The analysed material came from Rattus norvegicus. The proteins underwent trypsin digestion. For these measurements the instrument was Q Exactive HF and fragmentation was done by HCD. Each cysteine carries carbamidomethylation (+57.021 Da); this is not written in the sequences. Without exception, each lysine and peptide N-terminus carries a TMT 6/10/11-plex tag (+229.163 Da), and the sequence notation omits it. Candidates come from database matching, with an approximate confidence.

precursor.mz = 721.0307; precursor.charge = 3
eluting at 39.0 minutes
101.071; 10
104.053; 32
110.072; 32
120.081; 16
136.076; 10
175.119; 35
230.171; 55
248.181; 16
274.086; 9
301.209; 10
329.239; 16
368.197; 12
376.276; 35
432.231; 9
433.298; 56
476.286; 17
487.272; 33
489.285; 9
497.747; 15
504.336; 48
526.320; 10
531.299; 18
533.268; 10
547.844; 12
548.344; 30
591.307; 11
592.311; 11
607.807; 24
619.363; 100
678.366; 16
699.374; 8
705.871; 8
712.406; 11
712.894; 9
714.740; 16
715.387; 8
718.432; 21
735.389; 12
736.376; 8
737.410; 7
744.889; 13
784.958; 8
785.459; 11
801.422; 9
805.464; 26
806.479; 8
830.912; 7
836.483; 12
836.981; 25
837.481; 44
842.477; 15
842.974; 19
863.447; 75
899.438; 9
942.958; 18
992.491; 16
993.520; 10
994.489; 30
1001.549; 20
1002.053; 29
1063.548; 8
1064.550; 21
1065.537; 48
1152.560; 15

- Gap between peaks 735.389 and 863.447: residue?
  The interval measures 128.058 and matches glutamine (Q), residue mass 128.059.

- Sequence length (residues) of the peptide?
  A total of 17 residues.

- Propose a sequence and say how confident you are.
  VSDFGQMASGM[Oxidation]SVDAGK (prob. 99%)

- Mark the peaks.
  101.07 -> Imm-Q; 104.05 -> Imm-M; 120.08 -> Imm-F; 230.17 -> intact tag; 329.24 -> b1; 376.28 -> y1; 433.30 -> y2; 504.34 -> y3; 531.30 -> b3; 619.36 -> y4; 678.37 -> b4; 718.43 -> y5; 735.39 -> b5; 805.46 -> y6; 863.45 -> b6; 992.49 -> y8-NH3; 994.49 -> b7; 1152.56 -> b9
Probably mixed in: AADHLKPFLDDSTLR/3 at m/z 719.74, with 175.12 -> y1; 476.29 -> y4; 487.27 -> b3; 591.31 -> y5; 1063.55 -> y9